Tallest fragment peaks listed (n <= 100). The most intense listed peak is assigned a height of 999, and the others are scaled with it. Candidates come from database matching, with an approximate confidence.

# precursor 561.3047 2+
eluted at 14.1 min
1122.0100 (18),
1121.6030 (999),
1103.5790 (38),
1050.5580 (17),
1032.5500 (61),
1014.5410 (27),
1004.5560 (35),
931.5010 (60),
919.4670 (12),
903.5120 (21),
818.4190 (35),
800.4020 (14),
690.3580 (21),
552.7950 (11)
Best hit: FEREKQLTA
Assignment confidence: 99%
Theoretical neutral mass: 1120.5877 Da | Mass error: +6.4 ppm | Intensity explained: 94% | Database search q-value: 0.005 | Protein's organism: Homo sapiens | Measured neutral mass: 1120.595 Da
Annotated peaks:
552.7950 parent-NH3²⁺
690.3580 b5
800.4020 b6-H2O
818.4190 b6
903.5120 a7
931.5010 b7
1004.5560 a8
1014.5410 b8-H2O
1032.5500 b8
1121.6030 parent

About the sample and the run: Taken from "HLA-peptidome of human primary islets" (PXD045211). The sample derives from Homo sapiens. Note that the peptides were measured with no protease digestion. The measurements were made on timsTOF SCP.